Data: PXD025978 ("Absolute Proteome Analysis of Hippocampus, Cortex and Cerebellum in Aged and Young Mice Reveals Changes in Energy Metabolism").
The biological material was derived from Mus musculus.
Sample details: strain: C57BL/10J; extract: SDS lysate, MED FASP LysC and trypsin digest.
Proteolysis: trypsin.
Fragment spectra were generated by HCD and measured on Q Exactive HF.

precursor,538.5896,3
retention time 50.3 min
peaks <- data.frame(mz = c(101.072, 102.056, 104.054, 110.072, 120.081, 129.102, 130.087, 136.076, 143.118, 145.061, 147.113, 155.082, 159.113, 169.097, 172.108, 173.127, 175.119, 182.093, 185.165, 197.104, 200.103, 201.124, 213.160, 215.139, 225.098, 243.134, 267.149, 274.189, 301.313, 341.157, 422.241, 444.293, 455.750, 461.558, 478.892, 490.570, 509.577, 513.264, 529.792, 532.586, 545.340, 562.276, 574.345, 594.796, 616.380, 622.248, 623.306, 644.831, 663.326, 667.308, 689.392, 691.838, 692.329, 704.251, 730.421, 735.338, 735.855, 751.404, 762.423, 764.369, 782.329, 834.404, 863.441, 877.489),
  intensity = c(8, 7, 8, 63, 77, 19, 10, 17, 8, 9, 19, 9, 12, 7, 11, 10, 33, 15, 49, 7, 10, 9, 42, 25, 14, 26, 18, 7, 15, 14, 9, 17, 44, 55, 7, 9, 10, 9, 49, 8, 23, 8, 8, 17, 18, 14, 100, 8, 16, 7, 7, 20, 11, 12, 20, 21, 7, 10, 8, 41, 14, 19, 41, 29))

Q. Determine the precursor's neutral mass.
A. Applying (m/z − 1.00728) × 3 yields 1612.747 Da.

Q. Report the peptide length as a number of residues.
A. 14 residues in total.

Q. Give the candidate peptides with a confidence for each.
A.
1. SGSHGYDMSTFIRR	0.99

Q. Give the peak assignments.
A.
| m/z | ion |
|---|---|
| 175.12 | y1 |
| 455.75 | y7++ |
| 513.26 | y8++ |
| 594.80 | y9++ |
| 623.31 | y10++ |
| 691.84 | y11++ |
| 461.56 | y11+++ |
| 490.57 | y12+++ |
| 509.58 | y13+++ |
| 145.06 | b2 |
| 574.35 | y4-NH3 |
| 762.42 | y6-NH3 |
| 532.59 | parent-H2O+++ |
| 104.05 | imm(M) |
| 110.07 | imm(H) |
| 120.08 | imm(F) |
| 136.08 | imm(Y) |